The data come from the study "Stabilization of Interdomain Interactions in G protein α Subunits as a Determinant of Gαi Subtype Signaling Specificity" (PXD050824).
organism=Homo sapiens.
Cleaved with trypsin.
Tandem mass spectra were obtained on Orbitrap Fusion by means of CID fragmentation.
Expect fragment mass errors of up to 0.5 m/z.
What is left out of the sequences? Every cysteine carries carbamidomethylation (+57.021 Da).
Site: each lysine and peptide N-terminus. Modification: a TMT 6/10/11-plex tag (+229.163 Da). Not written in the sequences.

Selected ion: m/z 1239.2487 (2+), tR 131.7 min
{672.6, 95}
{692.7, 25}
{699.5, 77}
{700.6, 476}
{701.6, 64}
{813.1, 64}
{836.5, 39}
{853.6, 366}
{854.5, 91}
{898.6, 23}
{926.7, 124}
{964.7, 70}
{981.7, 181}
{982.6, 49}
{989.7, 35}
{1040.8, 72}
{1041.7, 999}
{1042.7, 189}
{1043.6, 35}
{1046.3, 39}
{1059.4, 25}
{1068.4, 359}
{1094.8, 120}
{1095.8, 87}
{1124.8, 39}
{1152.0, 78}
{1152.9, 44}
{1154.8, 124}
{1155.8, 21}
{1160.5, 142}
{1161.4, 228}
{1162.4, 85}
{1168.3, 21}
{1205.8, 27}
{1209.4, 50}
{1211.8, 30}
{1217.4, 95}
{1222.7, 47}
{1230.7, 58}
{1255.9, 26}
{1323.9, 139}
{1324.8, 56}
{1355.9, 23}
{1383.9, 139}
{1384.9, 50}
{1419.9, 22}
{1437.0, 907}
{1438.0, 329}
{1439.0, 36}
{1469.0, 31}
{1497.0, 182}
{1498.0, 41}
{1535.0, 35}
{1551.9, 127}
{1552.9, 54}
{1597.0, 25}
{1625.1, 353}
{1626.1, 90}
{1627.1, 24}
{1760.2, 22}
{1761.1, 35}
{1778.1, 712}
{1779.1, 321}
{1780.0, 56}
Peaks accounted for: 853.6 -> y7, 981.7 -> y8 +Q, 1094.8 -> y9 +I, 1222.7 -> y10 +Q, 1323.9 -> y11 +T, 1437.0 -> y12 +I, 1551.9 -> y13 +D, 1778.1 -> y15 +PE, 1068.4 -> y16(2+) +K, 700.6 -> b2 +LK, 926.7 -> b4 +PE, 1041.7 -> b5 +D, 1154.8 -> b6 +I, 1255.9 -> b7 +T, 1383.9 -> b8 +Q, 1497.0 -> b9 +I, 1625.1 -> b10 +Q, 836.5 -> y7-17, 964.7 -> y8-17, 1205.8 -> y10-17, 1419.9 -> y12-17, 1535.0 -> y13-17, 1760.2 -> y15-18, 1761.1 -> y15-17, 672.6 -> a2, 898.6 -> a4, 1355.9 -> a8, 1469.0 -> a9, 1597.0 -> a10, 701.6 -> b2 13C, 854.5 -> y7 13C, 982.6 -> y8 13C, 1042.7 -> b5 13C, 1095.8 -> y9 13C, 1155.8 -> b6 13C, 1324.8 -> y11 13C, 1384.9 -> b8 13C, 1438.0 -> y12 13C, 1498.0 -> b9 13C, 1552.9 -> y13 13C, 1626.1 -> b10 13C, 1779.1 -> y15 13C
Putative peptide: LKPEDITQIQPQQLVLR, 99%
Mods: only the fixed ones | Precursor error: +1.8 ppm | Backbone bonds with an ion: 9 of 16 | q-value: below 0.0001 | Organism: Homo sapiens | Neutral mass: 2476.483 Da